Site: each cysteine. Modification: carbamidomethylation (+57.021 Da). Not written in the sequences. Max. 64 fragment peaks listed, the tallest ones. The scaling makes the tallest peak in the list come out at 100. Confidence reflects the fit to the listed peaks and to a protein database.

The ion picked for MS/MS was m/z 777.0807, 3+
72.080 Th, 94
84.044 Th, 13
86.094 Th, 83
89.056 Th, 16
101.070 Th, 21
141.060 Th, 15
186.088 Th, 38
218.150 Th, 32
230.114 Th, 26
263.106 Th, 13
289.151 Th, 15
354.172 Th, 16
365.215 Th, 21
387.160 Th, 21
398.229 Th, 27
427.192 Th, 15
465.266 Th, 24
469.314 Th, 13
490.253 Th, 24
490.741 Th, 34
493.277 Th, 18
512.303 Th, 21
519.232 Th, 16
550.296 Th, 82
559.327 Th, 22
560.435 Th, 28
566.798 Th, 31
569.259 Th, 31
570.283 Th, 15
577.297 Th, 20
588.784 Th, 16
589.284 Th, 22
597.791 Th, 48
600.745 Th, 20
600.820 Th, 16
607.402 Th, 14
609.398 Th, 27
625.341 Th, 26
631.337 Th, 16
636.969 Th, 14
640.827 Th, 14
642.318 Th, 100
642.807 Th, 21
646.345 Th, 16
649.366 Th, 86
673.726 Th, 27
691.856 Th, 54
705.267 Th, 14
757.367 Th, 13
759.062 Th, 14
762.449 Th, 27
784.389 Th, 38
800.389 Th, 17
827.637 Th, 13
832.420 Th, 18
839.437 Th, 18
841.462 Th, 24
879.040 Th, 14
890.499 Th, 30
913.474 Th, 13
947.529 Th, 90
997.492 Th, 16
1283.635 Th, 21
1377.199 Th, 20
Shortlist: {"KGEYVYVSAASGAVGQLVGQFAK": 0.99}
Modified residues: none
Intensity explained: 62%
Backbone bonds with an ion: 14 of 22
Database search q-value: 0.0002
Neutral mass: 2328.220 Da
Order not shown by the fragments: K1-V5, Y6-V7, S8-A9, S11-G12, A22-K23
Fragment matches:
* 72.080 = Imm-V
* 84.044 = Imm-E-H2O
* 86.094 = Imm-L/I
* 101.070 = Imm-Q
* 186.088 = int GQ
* 218.150 = y2
* 230.114 = int SAA
* 289.151 = b5++
* 365.215 = y3
* 490.253 = b9-H2O++
* 490.741 = b9-NH3++
* 493.277 = y4
* 550.296 = y5
* 559.327 = y11++
* 577.297 = b5
* 597.791 = b12-H2O++
* 631.337 = y13++
* 642.318 = b13++
* 649.366 = y6
* 691.856 = b14++
* 762.449 = y7
* 784.389 = b16++
* 832.420 = b17-NH3++
* 839.437 = b7
* 890.499 = y8
* 947.529 = y9
* 997.492 = b9
* 1283.635 = b13

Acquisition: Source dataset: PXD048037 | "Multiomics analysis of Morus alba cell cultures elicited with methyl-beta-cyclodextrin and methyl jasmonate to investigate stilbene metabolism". The sample originates from Morus alba. Experimental condition: material: suspension culture cells; extract: total protein, phenol extraction, tryptic digest; time: 72 h. Enzymatic digestion was performed using trypsin. Setup: 6550 iFunnel Q-TOF LC/MS, CID.